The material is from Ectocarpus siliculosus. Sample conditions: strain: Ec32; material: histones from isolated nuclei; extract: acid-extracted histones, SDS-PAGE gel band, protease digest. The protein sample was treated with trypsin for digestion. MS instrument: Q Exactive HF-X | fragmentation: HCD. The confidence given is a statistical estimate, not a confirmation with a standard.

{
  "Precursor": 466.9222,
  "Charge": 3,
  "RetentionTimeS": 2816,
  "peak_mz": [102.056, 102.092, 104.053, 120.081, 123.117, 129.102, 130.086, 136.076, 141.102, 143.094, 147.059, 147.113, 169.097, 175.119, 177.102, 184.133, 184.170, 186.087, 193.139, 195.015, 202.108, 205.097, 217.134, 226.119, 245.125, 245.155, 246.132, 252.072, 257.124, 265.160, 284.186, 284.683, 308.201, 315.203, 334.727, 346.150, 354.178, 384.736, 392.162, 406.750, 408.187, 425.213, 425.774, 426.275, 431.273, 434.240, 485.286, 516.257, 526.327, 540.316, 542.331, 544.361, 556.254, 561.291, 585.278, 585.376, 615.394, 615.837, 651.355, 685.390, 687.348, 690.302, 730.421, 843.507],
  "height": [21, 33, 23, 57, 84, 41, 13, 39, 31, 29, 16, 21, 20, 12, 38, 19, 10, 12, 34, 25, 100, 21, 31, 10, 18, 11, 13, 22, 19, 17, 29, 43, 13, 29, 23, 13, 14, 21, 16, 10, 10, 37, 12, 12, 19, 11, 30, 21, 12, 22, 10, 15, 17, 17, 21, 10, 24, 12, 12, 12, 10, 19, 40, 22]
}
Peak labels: [(147.113, "y1"), (431.273, "y3"), (544.361, "y4"), (615.394, "y5"), (308.201, "y5++"), (730.421, "y6"), (843.507, "y7"), (615.837, "y11++"), (651.355, "y12++"), (169.097, "b2"), (226.119, "b3"), (354.178, "b4"), (425.213, "b5"), (556.254, "b6"), (129.102, "y1-H2O"), (130.086, "y1-NH3"), (408.187, "b5-NH3"), (141.102, "a2"), (257.124, "int AGQ"), (104.053, "Imm-M")]
Potential peptides:
- PAGQAMLDALQRK (99%)
Modifications: none; Precursor error: -0.1 ppm; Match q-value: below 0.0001; Protein's organism: Ectocarpus siliculosus; Measured neutral mass: 1397.745 Da